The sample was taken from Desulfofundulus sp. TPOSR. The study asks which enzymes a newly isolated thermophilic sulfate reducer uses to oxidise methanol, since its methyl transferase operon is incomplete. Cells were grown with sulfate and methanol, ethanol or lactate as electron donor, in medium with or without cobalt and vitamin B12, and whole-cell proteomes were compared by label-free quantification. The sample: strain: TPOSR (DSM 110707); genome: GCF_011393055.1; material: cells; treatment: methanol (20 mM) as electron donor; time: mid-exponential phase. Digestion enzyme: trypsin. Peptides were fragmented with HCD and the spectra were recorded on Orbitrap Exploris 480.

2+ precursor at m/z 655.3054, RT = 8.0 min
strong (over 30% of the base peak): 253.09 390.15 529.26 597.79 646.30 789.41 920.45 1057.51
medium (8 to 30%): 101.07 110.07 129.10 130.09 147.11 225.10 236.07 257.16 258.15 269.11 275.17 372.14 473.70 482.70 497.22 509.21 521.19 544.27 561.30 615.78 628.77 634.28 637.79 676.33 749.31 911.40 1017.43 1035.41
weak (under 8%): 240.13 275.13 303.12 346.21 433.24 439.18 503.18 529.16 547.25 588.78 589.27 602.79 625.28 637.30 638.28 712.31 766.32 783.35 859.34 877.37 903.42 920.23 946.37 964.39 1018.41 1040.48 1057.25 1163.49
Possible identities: {"DHHMLDQSAQK": "99%"}
Chemical formula: C53H84N18O19S | Precursor mass error: +6.2 ppm | Precursor neutral mass: 1308.596 Da | Specificity: one end was not made by the enzyme
Peaks accounted for: imm(Q) 101.07 | imm(H) 110.07 | y1-H2O 129.10 | y1-NH3 130.09 | y1 147.11 | a2 225.10 | b2 253.09 | y2-H2O 257.16 | y2-NH3 258.15 | int HM 269.11 | int HH 275.13 | y2 275.17 | y3 346.21 | b3-H2O 372.14 | b3 390.15 | y4 433.24 | b7²⁺ 439.18 | b8-H2O²⁺ 473.70 | b8²⁺ 482.70 | b4-H2O 503.18 | b9-H2O²⁺ 509.21 | b4 521.19 | y9²⁺ 529.26 | y5-NH3 544.27 | y5 561.30 | y10-H2O²⁺ 588.78 | y10-NH3²⁺ 589.27 | y10²⁺ 597.79 | b5 634.28 | precursor-H2O²⁺ 646.30 | y6 676.33 | b6 749.31 | y7 789.41 | b7-H2O 859.34 | b7 877.37 | y8-NH3 903.42 | y8 920.45 | b8-H2O 946.37 | b8 964.39 | b9-H2O 1017.43 | b9-NH3 1018.41 | y9-NH3 1040.48 | y9 1057.51 | b10 1163.49